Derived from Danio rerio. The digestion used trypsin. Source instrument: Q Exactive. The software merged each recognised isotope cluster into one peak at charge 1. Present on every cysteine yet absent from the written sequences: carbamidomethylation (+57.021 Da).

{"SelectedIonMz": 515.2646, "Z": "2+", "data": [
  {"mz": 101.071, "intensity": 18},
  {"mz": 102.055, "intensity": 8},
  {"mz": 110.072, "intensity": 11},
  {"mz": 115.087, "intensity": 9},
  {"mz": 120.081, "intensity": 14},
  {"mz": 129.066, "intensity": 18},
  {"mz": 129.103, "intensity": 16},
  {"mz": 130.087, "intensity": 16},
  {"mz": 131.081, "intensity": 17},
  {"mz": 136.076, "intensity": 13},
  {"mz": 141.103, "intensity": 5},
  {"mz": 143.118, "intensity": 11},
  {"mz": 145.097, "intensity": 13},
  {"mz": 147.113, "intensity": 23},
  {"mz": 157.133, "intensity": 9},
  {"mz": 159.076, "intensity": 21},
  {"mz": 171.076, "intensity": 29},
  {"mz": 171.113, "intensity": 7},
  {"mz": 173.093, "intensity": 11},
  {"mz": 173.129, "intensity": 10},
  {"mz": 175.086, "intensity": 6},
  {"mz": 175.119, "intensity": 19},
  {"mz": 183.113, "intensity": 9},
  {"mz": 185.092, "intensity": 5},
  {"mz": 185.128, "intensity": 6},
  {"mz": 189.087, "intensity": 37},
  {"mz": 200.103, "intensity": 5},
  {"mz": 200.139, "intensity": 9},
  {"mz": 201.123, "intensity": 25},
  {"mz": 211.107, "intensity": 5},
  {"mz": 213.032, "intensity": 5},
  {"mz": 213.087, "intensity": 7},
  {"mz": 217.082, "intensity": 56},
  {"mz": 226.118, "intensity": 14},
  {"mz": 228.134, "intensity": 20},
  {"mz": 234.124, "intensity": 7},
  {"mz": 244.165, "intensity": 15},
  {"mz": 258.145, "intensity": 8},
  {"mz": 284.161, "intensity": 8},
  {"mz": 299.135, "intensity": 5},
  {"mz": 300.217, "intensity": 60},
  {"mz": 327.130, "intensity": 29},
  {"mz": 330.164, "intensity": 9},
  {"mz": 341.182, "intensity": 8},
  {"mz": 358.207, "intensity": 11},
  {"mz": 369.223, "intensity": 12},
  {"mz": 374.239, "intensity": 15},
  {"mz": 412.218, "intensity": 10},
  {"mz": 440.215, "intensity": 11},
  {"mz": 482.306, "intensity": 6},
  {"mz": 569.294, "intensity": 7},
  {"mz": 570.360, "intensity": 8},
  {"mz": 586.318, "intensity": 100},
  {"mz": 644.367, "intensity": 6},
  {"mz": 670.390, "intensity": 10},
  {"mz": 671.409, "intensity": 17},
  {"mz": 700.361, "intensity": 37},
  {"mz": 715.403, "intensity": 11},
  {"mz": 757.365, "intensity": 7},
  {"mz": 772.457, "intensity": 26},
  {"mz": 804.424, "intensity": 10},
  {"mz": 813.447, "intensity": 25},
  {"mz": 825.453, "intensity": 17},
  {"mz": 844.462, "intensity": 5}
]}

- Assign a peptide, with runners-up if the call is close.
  {"TDLNPDNLK": 0.99}

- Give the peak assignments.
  {"y1-H2O": 129.103, "y1-NH3": 130.087, "y1": 147.113, "a2": 189.087, "b2": 217.082, "internal NPD": 327.130, "b3": 330.164, "y3": 374.239, "internal DLNP": 440.215, "y5-NH3": 569.294, "y5": 586.318, "y6": 700.361, "y7": 813.447}